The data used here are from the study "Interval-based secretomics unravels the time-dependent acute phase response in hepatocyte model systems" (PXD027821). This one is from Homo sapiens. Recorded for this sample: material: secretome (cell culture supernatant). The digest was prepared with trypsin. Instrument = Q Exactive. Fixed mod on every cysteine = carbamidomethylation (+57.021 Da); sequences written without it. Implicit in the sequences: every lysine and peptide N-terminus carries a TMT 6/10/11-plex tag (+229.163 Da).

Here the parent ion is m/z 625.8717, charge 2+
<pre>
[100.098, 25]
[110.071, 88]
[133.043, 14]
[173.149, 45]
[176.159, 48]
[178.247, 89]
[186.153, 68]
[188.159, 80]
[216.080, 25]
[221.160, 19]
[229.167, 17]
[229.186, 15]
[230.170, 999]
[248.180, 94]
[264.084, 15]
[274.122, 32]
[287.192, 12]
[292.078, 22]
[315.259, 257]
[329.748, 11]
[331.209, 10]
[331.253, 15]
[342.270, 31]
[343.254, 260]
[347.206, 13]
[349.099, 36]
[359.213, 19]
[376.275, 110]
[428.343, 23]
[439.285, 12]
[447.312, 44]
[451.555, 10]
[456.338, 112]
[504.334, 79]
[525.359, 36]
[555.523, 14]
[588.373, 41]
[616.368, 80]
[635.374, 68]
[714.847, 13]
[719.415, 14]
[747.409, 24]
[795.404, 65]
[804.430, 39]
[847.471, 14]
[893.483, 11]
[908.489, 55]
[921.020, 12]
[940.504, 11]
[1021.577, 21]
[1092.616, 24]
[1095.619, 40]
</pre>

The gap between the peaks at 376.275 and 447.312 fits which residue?
Gap 71.037: alanine (A), residue mass 71.037.

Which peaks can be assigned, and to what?
376.275 (y1 +K) | 447.312 (y2 +A) | 504.334 (y3 +G) | 635.374 (y4 +M) | 795.404 (y5 +C) | 908.489 (y6 +I) | 343.254 (b1 +I) | 456.338 (b2 +I) | 616.368 (b3 +C) | 747.409 (b4 +M) | 804.430 (b5 +G) | 315.259 (a1) | 428.343 (a2) | 588.373 (a3) | 719.415 (a4) | 349.099 (int. CMG) | 133.043 (imm. C(cam)) | 230.170 (tag ion)

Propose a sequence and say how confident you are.
IICMGAK
Reliability: firm, 99%
Close rivals: none

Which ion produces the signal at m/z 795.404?
At m/z 795.404: y5, corresponding to the last 5 residues (CMGAK), charge 1+.

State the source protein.
Gamma-glutamylcyclotransferase (GGCT, O75223), residues 142 to 148.

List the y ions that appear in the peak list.
y1, y2, y3, y4, y5 and y6.